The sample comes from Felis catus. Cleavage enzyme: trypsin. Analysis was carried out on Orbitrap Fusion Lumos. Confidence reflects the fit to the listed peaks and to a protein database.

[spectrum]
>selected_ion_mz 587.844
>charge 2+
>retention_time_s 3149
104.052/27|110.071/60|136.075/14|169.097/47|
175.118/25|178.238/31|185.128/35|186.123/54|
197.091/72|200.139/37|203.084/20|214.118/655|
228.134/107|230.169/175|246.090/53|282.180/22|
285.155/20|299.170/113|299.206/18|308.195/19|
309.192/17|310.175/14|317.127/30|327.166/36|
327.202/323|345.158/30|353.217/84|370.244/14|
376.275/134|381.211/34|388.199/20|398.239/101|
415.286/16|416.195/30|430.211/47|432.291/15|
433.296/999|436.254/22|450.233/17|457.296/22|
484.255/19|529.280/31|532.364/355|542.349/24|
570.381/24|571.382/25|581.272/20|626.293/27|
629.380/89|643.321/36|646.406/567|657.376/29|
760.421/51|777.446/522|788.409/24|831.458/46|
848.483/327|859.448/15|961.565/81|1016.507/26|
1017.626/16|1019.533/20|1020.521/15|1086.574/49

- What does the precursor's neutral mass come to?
  Using (m/z − 1.00728) × 2, the mass is 1173.673 Da.

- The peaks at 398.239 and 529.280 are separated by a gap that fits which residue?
  The observed gap, 131.041, agrees with the residue mass of methionine (M), 131.040.

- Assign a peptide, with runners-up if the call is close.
  VNLAMNVGK(tmt)
Reliability: confident

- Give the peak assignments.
  104.052: immonium M, 185.128: internal LA, 186.123: a2, 197.091: b2-NH3, 200.139: internal NL-CO, 203.084: internal AM, 214.118: b2, 228.134: internal NL, 230.169: intact tag, 246.090: internal MN, 299.170: internal NLA, 299.206: a3, 309.192: b3-H2O, 310.175: b3-NH3, 317.127: internal AMN, 327.202: b3, 345.158: internal MNV, 370.244: a4, 376.275: y1, 381.211: b4-NH3, 398.239: b4, 415.286: y2-H2O, 416.195: internal AMNV, 430.211: internal NLAM, 433.296: y2, 529.280: b5, 532.364: y3, 626.293: b6-NH3, 629.380: y4-NH3, 643.321: b6, 646.406: y4, 760.421: y5-NH3, 777.446: y5, 831.458: y6-NH3, 848.483: y6, 961.565: y7

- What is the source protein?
  Pyruvate kinase PKM (PKM, P11979), residues 490 to 498.

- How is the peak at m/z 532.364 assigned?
  m/z 532.364 is y3: the last 3 residues (VGK), charge 1+.

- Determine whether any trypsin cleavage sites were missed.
  It has none.

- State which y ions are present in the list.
  y1, y2, y3, y4, y5, y6 and y7.